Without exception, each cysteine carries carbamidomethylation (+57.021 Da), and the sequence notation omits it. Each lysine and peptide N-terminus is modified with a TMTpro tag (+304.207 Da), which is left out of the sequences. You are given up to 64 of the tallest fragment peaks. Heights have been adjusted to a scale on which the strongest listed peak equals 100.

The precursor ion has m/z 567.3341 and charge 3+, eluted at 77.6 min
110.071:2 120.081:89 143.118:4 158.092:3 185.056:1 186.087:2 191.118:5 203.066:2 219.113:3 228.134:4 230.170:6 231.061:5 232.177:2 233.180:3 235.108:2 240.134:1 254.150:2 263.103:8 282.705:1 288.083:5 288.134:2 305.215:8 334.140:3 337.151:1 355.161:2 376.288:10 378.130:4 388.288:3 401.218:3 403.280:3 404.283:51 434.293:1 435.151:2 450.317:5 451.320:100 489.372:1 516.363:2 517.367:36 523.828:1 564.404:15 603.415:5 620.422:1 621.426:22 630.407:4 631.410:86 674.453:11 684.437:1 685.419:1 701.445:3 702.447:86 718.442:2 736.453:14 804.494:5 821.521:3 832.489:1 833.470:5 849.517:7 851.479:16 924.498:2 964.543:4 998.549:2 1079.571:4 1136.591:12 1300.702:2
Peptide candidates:
1. VINAFDDGLK, probability 0.99
Calculated mass: 1698.9802 Da
Precursor error: +0.2 ppm
Matched intensity: 92%
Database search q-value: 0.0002
Stretches of unproven order: none
Interpreted peaks: 120.081 -> immonium F; 158.092 -> internal-NA-CO; 186.087 -> internal-NA; 191.118 -> internal-AF-CO; 203.066 -> internal-DD-CO; 219.113 -> internal-AF; 228.134 -> internal-IN; 231.061 -> internal-DD; 235.108 -> internal-FD-CO; 263.103 -> internal-FD; 282.705 -> y2++; 288.083 -> internal-DDG; 305.215 -> intact tag; 334.140 -> internal-AFD; 376.288 -> a1+; 378.130 -> internal-FDD; 404.283 -> b1+; 434.293 -> y1-NH3+; 435.151 -> internal-FDDG; 451.320 -> y1+; 489.372 -> a2+; 517.367 -> b2+; 564.404 -> y2+; 603.415 -> a3+; 621.426 -> y3+; 631.410 -> b3+; 674.453 -> a4+; 684.437 -> b4-H2O+; 685.419 -> b4-NH3+; 702.447 -> b4+; 718.442 -> y4-H2O+; 736.453 -> y4+; 821.521 -> a5+; 832.489 -> b5-NH3+; 833.470 -> y5-H2O+; 849.517 -> b5+; 851.479 -> y5+; 964.543 -> b6+; 998.549 -> y6+; 1079.571 -> b7+; 1136.591 -> b8+

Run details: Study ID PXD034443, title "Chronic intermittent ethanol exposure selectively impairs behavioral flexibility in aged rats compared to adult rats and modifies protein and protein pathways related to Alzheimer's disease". This sample is of Rattus norvegicus origin. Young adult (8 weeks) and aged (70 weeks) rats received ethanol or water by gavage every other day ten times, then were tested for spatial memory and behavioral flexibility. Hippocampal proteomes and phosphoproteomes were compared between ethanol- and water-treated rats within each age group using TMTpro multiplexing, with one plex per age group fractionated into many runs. Conditions of this sample: material: hippocampus; time: aged (70 weeks old at start); tmt mix: ethanol gavage and water gavage rats; fraction: 7. Proteolytic enzyme: trypsin. Spectra from Q Exactive HF.